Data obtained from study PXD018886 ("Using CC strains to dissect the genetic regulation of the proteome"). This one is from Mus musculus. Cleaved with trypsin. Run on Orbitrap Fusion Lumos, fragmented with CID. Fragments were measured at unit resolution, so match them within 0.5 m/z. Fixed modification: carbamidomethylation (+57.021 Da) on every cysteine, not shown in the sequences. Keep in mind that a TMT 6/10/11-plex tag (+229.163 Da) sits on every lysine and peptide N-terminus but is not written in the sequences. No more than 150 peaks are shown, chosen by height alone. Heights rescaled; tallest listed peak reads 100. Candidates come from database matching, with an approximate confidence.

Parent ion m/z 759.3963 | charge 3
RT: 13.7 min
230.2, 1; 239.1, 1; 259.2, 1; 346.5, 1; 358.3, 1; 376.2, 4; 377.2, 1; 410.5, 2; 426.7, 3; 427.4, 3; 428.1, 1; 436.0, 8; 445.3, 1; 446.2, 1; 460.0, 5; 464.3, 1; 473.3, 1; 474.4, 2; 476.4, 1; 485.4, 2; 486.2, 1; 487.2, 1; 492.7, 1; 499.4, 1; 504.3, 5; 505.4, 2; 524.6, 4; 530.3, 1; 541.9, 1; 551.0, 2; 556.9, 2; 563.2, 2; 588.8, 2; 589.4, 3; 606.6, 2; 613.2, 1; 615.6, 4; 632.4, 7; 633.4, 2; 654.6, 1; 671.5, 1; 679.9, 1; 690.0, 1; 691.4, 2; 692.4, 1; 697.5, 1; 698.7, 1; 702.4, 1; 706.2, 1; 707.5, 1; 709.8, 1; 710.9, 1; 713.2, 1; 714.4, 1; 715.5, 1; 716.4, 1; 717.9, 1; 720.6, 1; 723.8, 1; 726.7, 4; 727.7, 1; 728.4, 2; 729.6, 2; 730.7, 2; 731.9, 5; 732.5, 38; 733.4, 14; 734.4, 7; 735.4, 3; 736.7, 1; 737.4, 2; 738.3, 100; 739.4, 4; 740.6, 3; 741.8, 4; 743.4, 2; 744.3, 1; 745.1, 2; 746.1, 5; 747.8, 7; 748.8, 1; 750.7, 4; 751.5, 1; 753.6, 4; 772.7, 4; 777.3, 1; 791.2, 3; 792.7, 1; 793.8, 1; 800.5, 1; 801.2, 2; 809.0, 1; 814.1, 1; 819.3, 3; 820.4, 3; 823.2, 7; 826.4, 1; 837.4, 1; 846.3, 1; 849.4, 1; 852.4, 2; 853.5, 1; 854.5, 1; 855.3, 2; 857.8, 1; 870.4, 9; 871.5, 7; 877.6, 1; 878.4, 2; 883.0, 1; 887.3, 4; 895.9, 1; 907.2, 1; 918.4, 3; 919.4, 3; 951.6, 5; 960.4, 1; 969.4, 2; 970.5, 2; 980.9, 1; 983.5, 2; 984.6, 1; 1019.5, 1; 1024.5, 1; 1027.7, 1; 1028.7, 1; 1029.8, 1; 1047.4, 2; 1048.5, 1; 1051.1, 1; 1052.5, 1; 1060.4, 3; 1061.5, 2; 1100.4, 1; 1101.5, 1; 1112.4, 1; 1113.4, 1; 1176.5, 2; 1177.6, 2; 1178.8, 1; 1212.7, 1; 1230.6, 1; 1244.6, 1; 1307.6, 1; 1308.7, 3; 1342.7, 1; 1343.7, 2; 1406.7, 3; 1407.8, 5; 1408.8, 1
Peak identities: 376.2 y1 | 377.2 y1 13C | 504.3 y2 | 505.4 y2 13C | 551.0 y7++ | 588.8 b8++ | 632.4 y3 | 633.4 y3 13C | 819.3 b5 | 852.4 y5-H2O | 853.5 y5-H2O 13C | 870.4 y5 | 918.4 b6 | 969.4 y6 | 970.5 y6 13C | 1047.4 b7 | 1048.5 b7 13C | 1406.7 b10
What it could be:
1. SM(ox)VQQVEEMVHTQQK, 99%
Modifications: oxidation on M2
Elemental formula: C90[13C]8H164N24[15N]2O31S2
Precursor error: -1.6 ppm
Bonds covered: 9 of 14
Taxon: Mus musculus